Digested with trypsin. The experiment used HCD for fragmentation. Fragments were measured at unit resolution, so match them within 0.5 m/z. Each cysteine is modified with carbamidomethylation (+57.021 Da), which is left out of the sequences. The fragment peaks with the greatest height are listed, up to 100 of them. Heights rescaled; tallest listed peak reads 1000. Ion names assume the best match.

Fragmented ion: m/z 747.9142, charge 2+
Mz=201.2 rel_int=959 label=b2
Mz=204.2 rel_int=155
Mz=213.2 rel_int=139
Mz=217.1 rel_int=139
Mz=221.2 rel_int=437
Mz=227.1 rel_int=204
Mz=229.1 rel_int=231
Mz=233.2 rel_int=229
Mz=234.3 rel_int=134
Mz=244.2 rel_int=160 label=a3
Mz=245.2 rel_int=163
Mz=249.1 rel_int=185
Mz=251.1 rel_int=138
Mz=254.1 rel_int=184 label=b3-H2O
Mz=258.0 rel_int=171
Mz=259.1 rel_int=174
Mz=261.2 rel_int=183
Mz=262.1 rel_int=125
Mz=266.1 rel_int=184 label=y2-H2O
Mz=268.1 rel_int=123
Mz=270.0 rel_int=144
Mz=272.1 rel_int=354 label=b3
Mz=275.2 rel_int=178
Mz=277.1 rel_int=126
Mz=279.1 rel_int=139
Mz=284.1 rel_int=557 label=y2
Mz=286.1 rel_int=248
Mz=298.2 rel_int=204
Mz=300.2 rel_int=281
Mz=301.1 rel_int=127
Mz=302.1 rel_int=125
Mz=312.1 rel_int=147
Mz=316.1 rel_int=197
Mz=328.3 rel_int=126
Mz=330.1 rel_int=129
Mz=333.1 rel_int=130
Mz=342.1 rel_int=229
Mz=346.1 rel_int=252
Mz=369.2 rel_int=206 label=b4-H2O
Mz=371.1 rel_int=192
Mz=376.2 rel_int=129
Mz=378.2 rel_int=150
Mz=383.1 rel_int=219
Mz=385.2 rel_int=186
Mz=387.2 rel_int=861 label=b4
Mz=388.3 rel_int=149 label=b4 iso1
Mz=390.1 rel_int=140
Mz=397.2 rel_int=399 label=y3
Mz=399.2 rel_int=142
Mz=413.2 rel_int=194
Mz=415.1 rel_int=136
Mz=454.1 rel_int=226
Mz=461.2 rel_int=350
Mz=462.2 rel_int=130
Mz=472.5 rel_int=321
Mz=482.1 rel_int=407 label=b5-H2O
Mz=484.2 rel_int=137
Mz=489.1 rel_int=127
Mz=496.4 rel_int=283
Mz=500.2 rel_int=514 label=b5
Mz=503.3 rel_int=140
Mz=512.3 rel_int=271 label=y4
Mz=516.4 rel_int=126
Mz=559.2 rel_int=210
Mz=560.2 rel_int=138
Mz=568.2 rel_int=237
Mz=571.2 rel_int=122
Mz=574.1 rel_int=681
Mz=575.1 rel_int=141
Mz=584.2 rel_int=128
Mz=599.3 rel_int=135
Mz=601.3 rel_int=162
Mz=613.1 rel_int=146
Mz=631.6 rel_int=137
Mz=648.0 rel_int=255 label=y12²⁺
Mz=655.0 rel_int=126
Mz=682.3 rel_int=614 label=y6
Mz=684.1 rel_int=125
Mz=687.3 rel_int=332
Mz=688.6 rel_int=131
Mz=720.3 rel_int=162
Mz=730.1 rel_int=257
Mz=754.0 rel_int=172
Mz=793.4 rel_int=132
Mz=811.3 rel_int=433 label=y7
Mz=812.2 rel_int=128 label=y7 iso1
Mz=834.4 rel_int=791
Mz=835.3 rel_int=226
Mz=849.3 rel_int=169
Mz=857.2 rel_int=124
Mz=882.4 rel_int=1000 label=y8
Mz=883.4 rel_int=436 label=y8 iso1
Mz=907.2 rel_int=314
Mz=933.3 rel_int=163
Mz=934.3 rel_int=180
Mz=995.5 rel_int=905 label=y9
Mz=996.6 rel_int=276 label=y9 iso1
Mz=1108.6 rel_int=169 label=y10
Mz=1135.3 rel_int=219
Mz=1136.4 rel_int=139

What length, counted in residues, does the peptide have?
A total of 14 residues.

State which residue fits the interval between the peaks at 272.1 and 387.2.
Spacing 115.1 -> aspartate (D), residue mass 115.0.

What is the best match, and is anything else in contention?
TVADIIAEGLDIHK
Posterior probability: 0.99
Runners-up: none